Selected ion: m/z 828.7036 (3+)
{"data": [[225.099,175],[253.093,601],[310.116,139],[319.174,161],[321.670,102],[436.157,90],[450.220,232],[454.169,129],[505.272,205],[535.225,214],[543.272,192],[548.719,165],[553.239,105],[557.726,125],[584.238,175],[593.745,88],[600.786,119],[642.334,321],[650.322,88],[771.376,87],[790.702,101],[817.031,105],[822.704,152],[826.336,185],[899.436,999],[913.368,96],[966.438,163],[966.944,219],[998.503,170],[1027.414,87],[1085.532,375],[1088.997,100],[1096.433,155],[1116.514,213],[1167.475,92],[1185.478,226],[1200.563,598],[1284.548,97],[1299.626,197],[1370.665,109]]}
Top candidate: DHGGSVGSESGGSAVDSVAGEHSVSGR (prob. 99%)
Bond coverage: 17 of 26 | Observed mass: 2483.089 Da | Cleavage: one end was not made by the enzyme | Order not fixed by the main ion series: D1-H2, G4-S5, G7-E9, A19-G20, S23-V24, S25-R27
Peak labels: a2 = 225.099, b2 = 253.093, b3 = 310.116, y3 = 319.174, y6 2+ = 321.670, b5-H2O = 436.157, y9 2+ = 450.220, b5 = 454.169, y5 = 505.272, b6-H2O = 535.225, y11 2+ = 543.272, b13-H2O 2+ = 548.719, b6 = 553.239, b13 2+ = 557.726, b14-H2O 2+ = 584.238, y12 2+ = 600.786, y6 = 642.334, y13 2+ = 650.322, y7 = 771.376, prec-H2O 3+ = 822.704, b9 = 826.336, y9 = 899.436, b10 = 913.368, y21 2+ = 966.438, y21 2+ 13C = 966.944, y10 = 998.503, b12 = 1027.414, y11 = 1085.532, b13-H2O = 1096.433, y25 2+ = 1116.514, b14-H2O = 1167.475, b14 = 1185.478, y12 = 1200.563, b15 = 1284.548, y13 = 1299.626, y14 = 1370.665

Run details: The enzyme used for digestion was Asp-N. Run on Orbitrap Exploris 480, fragmented with HCD.